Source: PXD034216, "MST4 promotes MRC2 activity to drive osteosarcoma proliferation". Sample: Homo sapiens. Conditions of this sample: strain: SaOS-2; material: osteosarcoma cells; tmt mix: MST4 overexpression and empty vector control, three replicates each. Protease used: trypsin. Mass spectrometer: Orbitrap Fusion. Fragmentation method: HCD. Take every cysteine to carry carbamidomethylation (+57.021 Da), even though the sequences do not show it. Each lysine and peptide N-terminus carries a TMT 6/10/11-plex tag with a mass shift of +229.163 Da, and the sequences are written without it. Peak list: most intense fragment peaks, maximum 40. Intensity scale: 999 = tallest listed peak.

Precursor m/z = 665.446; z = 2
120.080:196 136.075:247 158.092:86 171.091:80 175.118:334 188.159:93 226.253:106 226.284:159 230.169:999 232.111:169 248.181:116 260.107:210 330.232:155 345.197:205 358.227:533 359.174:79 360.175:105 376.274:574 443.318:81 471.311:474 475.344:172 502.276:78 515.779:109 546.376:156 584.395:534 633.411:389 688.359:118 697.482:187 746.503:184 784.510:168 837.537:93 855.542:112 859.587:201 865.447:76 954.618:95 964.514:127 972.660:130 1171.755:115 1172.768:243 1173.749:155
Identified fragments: y1 376.27, y2 475.34, y3 546.38, y4 633.41, y5 746.50, y6 859.59, y7 972.66, b1 358.23, b2 471.31, b3 584.40, b4 697.48, b5 784.51, b6 855.54, b7 954.62, b6-H2O 837.54, a1 330.23, a2 443.32, whole tag 230.17
Match: QLLISAVK
Conf.: high
Modifications: only the fixed ones
Calculated mass: 1328.8797 Da
Cleavages seen: 7 of 7
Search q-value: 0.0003
Source protein: Ribonuclease P protein subunit p14 (RPP14, O95059)